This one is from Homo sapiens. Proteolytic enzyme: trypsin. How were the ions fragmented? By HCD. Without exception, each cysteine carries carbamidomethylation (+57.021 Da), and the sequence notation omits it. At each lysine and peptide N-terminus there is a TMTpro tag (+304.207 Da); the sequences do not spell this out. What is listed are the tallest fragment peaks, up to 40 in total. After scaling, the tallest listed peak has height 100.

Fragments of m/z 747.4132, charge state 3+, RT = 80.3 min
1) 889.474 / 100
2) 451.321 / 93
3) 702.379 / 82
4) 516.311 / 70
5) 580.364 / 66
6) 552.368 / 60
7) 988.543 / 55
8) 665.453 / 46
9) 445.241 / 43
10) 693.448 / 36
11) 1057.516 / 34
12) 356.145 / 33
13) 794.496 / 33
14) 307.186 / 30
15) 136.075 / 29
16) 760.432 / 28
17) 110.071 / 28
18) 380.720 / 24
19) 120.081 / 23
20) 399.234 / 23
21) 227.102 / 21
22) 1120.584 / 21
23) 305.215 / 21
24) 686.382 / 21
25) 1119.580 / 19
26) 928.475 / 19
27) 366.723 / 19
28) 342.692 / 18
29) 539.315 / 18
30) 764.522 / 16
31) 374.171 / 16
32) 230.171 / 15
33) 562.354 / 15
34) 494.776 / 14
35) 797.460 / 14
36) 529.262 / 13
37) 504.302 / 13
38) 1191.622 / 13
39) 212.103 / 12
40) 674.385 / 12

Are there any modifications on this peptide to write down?
None to report.

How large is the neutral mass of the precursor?
That works out to 2239.218 Da: (m/z − 1.00728) × 3.

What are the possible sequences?
PGGPFEVMAQQTLEK
Assignment confidence: 99%

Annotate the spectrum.
  451.32 y1
  580.36 y2
  693.45 y3
  794.50 y4
  516.31 b3
  760.43 b5
  889.47 b6
  988.54 b7
  1119.58 b8
  562.35 y2-H2O
  212.10 internal-GGP
  374.17 internal-PFE
  120.08 immonium F
  305.22 whole tag
  1120.58 b8 13C

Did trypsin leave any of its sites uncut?
None.

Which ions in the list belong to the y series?
y1, y2, y3 and y4.

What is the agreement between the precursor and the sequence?
The error is +0.4 ppm, given a calculated m/z of 747.4129.

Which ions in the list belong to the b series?
b3, b5, b6, b7 and b8.